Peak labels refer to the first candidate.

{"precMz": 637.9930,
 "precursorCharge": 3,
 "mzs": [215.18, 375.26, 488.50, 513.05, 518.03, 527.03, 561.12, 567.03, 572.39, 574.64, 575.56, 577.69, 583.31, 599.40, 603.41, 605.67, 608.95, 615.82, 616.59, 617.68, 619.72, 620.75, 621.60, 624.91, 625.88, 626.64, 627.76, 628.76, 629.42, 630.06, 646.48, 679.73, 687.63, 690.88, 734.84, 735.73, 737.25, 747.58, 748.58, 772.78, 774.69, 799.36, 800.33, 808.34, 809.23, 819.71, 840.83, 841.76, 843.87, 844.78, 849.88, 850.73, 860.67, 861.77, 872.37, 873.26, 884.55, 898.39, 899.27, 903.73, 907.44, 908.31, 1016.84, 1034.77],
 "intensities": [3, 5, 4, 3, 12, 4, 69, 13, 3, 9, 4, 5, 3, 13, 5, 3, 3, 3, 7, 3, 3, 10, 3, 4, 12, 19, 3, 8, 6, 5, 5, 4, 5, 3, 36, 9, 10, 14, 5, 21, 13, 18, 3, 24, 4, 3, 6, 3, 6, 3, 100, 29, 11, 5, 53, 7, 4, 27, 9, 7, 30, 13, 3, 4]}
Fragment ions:
747.58	y7
860.67	y8 +I
690.88	y13(2+)
734.84	y14(2+) +S
799.36	y15(2+) +E
849.88	y16(2+) +T
567.03	y16(3+)
907.44	y17(2+) +D
215.18	b2 +VD
583.31	b11(2+)
518.03	b10-H2O(2+)
748.58	y7 13C
861.77	y8 13C
Interpretation: VDTESNIHGVITADEIAK
ID confidence: 0.99
Modified residues: none
Molecular formula: C81H134N22O31
Calculated mass: 1910.9585 Da
Error: -0.7 ppm
Share of listed intensity explained: 34%
Bond coverage: 7 of 17
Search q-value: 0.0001
Protein match: Uncharacterized protein (SELMODRAFT_143103, D8R0W2)
Position in protein: 71-88
Taxon: Selaginella moellendorffii
Stretches of unproven order: N6-V10, T12-K18

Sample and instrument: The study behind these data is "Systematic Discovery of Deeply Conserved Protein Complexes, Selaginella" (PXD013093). Sampled organism(s): Selaginella moellendorffii. Digest: trypsin. Mass spectrometer used: Orbitrap Fusion Lumos. MS2 resolution: low (0.5 m/z tolerance).